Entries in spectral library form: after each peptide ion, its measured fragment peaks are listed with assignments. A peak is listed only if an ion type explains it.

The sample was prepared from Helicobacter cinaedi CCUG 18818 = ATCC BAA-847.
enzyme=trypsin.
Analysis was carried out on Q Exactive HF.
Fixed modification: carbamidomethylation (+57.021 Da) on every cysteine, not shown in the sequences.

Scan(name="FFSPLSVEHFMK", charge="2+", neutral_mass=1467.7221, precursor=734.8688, peaks=[(110.072,7.2,"imm. H"),(120.081,100.0,"imm. F"),(129.102,10.3,"y1-H2O"),(130.086,6.9,"y1-NH3"),(147.113,13.9,"y1"),(157.097,8.5,"SP-CO internal"),(183.149,16.9,"PL-CO internal"),(185.092,9.5,"SP internal"),(201.124,4.6,"LS internal"),(207.112,7.1,"FS-CO internal"),(211.144,7.8,"PL internal"),(229.118,5.5,"VE internal"),(235.107,8.6,"FS internal"),(267.149,62.8,"a2"),(278.152,5.8,"y2"),(280.165,10.0,"SPL-H2O internal"),(285.133,6.4,"HF internal"),(295.144,28.3,"b2"),(298.175,7.1,"SPL internal"),(364.164,2.4,"b3-H2O"),(382.171,6.8,"b3"),(414.175,6.3,"EHF internal"),(425.221,11.0,"y3"),(453.210,4.9,"SVEH internal"),(526.287,2.8,"PLSVE internal"),(544.281,18.0,"y9++"),(562.280,19.3,"y4"),(578.790,2.7,"y10-H2O++"),(587.799,3.2,"y10++"),(663.345,8.1,"PLSVEH internal"),(673.317,2.9,"y5-H2O"),(691.322,13.3,"y5"),(790.393,11.6,"y6"),(877.424,44.8,"y7"),(990.508,19.5,"y8"),(1087.562,30.3,"y9"),(1174.587,20.6,"y10")])
Confidence in the match: 99%

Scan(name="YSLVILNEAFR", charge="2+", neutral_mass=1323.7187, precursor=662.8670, peaks=[(120.081,14.3,"imm. F"),(136.076,30.8,"imm. Y"),(158.092,2.9,"y1-NH3"),(173.128,4.8,"SL-CO internal"),(175.119,12.3,"y1"),(183.113,1.8,"SL-H2O internal"),(185.165,15.6,"LV-CO internal"),(191.118,11.3,"AF-CO internal"),(199.180,5.2,"IL-CO internal"),(201.123,7.1,"SL internal"),(213.159,9.7,"LV internal"),(219.112,11.2,"AF internal"),(223.107,16.4,"a2"),(227.175,3.8,"IL internal"),(228.133,1.9,"LN internal"),(233.092,17.1,"b2-H2O"),(244.092,2.6,"NE internal"),(251.102,17.8,"b2"),(282.182,1.5,"SLV-H2O internal"),(300.191,6.2,"SLV internal"),(305.159,3.0,"y2-NH3"),(315.129,3.6,"NEA internal"),(322.184,6.0,"y2"),(341.220,2.1,"ILN internal"),(346.176,50.1,"b3-H2O"),(357.177,2.1,"LNE internal"),(364.186,13.1,"b3"),(376.196,2.6,"y3-NH3"),(393.225,10.7,"y3"),(428.217,1.6,"LNEA internal"),(435.260,7.5,"a4"),(463.256,5.9,"b4"),(522.270,6.0,"y4"),(576.344,1.9,"b5"),(619.287,5.9,"y5-NH3"),(636.309,29.2,"y5"),(732.369,4.0,"y6-NH3"),(749.393,66.7,"y6"),(845.452,3.1,"y7-NH3"),(862.477,100.0,"y7"),(961.545,47.2,"y8"),(1074.631,15.5,"y9"),(1161.660,11.9,"y10")])
Confidence in the match: 99%